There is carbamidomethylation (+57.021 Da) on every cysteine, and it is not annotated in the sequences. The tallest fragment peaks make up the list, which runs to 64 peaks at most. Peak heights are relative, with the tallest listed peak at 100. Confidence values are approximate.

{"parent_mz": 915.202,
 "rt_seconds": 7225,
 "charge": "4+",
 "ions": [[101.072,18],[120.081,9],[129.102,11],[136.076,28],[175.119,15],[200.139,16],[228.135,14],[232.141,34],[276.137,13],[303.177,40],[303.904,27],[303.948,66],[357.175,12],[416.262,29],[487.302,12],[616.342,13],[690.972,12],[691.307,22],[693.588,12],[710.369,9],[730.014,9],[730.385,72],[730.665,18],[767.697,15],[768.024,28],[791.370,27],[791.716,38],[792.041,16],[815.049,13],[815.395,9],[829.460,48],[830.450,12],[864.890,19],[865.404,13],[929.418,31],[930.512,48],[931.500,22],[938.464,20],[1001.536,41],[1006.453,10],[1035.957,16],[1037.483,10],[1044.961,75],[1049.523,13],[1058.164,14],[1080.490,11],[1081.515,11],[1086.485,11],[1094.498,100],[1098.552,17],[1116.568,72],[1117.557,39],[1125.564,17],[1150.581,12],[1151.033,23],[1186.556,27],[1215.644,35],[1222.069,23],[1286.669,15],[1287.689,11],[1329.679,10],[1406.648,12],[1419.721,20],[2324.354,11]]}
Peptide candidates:
* M(ox)KPEFESAAEVLHGDAESSGVLAAVDATVNEALAGR (confidence 99%)
PTMs: oxidation on M1; Molecular formula: C155H249N43O57S; Calculated monoisotopic mass: 3656.7628 Da; Cleavages seen: 19 of 35; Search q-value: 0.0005; Protein match: Protein disulfide-isomerase A5 (Pdia5, Q921X9); Protein's organism: Mus musculus; Observed mass: 3656.779 Da; Order not shown by the fragments: M1-K2, P3-A16, S18-G20
Ions assigned: 120.081 is immonium F; 175.119 is y1; 232.141 is y2; 276.137 is b2; 303.177 is y3; 357.175 is internal-AAVD; 416.262 is y4; 487.302 is y5; 616.342 is y6; 730.385 is y7; 767.697 is b22^3+; 791.370 is b23^3+; 815.049 is b24^3+; 829.460 is y8; 864.890 is b16^2+; 929.418 is b17^2+; 930.512 is y9; 1001.536 is y10; 1035.957 is b20-H2O^2+; 1044.961 is b20^2+; 1049.523 is y22-H2O^2+; 1081.515 is b32^3+; 1094.498 is b21^2+; 1098.552 is y11-H2O; 1116.568 is y11; 1151.033 is b22^2+; 1186.556 is b23^2+; 1215.644 is y12; 1222.069 is b24^2+; 1286.669 is y13; 1406.648 is b28-NH3^2+

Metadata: Source species: Mus musculus. Proteins were proteolysed with trypsin. Instrument: Q Exactive HF-X, HCD.